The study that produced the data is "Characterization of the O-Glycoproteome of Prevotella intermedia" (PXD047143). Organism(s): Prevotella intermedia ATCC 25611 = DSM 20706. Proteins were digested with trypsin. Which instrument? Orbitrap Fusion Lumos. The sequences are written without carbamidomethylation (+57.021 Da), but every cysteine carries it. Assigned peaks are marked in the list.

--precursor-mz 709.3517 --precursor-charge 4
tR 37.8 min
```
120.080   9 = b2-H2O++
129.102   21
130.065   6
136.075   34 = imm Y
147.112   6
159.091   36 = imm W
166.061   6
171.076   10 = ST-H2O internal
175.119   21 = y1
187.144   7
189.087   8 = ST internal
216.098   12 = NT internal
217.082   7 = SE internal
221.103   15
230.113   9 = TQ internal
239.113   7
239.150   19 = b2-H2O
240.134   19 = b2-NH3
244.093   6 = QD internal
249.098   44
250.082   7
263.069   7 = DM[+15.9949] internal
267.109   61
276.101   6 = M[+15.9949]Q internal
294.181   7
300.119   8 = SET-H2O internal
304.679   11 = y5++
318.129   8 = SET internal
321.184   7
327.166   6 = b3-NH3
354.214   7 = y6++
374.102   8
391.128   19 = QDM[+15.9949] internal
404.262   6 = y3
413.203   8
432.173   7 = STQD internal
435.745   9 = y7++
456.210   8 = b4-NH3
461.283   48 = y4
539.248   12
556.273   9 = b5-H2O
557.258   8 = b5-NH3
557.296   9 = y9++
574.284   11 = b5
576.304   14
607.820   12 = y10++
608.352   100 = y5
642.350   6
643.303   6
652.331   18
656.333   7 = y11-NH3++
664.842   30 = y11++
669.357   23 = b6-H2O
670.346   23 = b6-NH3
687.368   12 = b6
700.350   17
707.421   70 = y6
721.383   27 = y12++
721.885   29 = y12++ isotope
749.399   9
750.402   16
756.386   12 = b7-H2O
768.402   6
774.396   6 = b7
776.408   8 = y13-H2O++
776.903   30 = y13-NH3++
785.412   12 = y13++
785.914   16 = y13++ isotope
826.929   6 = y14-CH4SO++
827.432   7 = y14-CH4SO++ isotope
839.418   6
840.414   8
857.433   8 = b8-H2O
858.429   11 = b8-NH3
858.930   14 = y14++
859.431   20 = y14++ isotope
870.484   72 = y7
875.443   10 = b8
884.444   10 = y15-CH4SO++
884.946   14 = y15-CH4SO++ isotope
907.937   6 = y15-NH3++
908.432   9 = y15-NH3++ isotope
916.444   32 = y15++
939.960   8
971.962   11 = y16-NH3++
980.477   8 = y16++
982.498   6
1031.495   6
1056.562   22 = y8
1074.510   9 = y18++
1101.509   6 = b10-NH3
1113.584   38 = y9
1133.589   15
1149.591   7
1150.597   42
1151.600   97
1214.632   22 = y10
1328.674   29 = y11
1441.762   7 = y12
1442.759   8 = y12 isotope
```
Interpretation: QKSETISTQDM[+15.9949]QLNTGWYVFGTKR [0.99]
Mods: oxidation on M11 | Calculated mass: 2833.3705 Da | Measured neutral mass: 2833.378 Da